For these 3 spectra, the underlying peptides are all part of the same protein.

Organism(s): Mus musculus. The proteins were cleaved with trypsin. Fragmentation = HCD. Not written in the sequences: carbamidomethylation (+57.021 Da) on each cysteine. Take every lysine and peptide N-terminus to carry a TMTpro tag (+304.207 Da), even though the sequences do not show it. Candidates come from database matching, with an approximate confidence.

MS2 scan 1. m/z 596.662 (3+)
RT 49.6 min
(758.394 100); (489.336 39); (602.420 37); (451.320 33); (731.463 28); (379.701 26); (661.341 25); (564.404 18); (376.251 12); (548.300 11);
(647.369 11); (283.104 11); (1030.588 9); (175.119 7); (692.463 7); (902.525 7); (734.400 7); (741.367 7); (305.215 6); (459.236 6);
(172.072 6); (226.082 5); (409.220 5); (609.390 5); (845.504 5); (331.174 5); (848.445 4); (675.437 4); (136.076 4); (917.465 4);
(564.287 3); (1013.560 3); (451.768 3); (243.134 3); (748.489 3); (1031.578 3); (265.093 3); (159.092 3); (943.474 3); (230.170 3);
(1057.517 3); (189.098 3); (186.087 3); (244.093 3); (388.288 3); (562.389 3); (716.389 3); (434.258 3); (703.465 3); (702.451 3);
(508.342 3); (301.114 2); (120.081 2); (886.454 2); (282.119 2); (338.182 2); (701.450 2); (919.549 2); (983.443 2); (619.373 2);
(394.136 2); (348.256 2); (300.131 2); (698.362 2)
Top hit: AILENGQPPNFQR (very strong)
Fragment ions: 120.08 (F immonium), 172.07 (int NG), 175.12 (y1), 186.09 (int GQ), 226.08 (int EN-H2O), 243.13 (int LE), 244.09 (int EN), 283.10 (int ENG-H2O), 300.13 (int NGQ), 301.11 (int ENG), 305.22 (cleaved tag), 331.17 (y5(2+)), 348.26 (a1), 376.25 (b1), 379.70 (y6(2+)), 489.34 (b2), 564.29 (y4), 602.42 (b3), 661.34 (y5), 703.47 (a4), 731.46 (b4), 741.37 (y6-NH3), 758.39 (y6), 845.50 (b5), 886.45 (y7), 902.53 (b6), 943.47 (y8), 1013.56 (b7-NH3), 1030.59 (b7), 1057.52 (y9)

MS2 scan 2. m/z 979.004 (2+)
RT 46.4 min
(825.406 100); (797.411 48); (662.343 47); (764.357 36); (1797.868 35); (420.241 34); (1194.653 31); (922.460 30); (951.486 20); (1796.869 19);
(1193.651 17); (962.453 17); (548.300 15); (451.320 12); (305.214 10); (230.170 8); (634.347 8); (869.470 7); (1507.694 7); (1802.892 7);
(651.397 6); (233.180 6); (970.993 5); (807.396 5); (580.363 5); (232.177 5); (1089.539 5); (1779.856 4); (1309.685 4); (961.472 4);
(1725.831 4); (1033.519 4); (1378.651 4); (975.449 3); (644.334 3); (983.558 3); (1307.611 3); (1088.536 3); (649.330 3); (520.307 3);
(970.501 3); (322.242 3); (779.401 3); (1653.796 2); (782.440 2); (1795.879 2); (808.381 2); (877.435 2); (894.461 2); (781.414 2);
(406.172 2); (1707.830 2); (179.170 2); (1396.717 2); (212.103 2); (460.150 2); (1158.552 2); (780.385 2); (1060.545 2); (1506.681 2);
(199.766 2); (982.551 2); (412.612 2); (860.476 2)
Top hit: PCSDPNLSMAEK (very strong)
Fragment ions: 305.21 (cleaved tag), 451.32 (y1), 580.36 (y2), 649.33 (b3), 651.40 (y3), 764.36 (b4), 782.44 (y4), 869.47 (y5), 975.45 (b6), 982.55 (y6), 1060.55 (a7), 1088.54 (b7), 1158.55 (b8-NH3), 1193.65 (y8), 1506.68 (b11)

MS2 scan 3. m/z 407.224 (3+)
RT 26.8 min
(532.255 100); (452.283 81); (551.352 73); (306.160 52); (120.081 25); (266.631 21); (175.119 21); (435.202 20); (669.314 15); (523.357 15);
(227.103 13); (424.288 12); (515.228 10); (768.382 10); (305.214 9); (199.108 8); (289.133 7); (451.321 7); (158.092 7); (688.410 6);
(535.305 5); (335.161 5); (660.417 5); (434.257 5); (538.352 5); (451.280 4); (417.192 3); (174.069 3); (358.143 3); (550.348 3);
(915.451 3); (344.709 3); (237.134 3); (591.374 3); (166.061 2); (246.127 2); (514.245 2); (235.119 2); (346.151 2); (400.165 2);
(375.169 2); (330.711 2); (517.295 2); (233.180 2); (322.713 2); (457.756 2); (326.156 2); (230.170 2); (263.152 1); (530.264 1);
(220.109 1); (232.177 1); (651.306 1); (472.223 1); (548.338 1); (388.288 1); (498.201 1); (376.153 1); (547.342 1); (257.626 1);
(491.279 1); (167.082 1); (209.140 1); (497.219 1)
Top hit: FVHPEMR (very strong)
Fragment ions: 120.08 (F immonium), 158.09 (y1-NH3), 175.12 (y1), 199.11 (int PE-CO), 209.14 (int VH-CO), 227.10 (int PE), 235.12 (int HP), 237.13 (int VH), 257.63 (y4-H2O(2+)), 266.63 (y4(2+)), 289.13 (y2-NH3), 305.21 (cleaved tag), 306.16 (y2), 326.16 (y5-H2O(2+)), 335.16 (y5(2+)), 344.71 (b3(2+)), 358.14 (int PEM), 417.19 (y3-H2O), 424.29 (a1), 435.20 (y3), 452.28 (b1), 457.76 (b5(2+)), 514.25 (y4-H2O), 515.23 (y4-NH3), 523.36 (a2), 532.26 (y4), 551.35 (b2), 651.31 (y5-H2O), 660.42 (a3), 669.31 (y5), 688.41 (b3), 768.38 (y6)

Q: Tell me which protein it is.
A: Dedicator of cytokinesis protein 3 (Dock3, Q8CIQ7).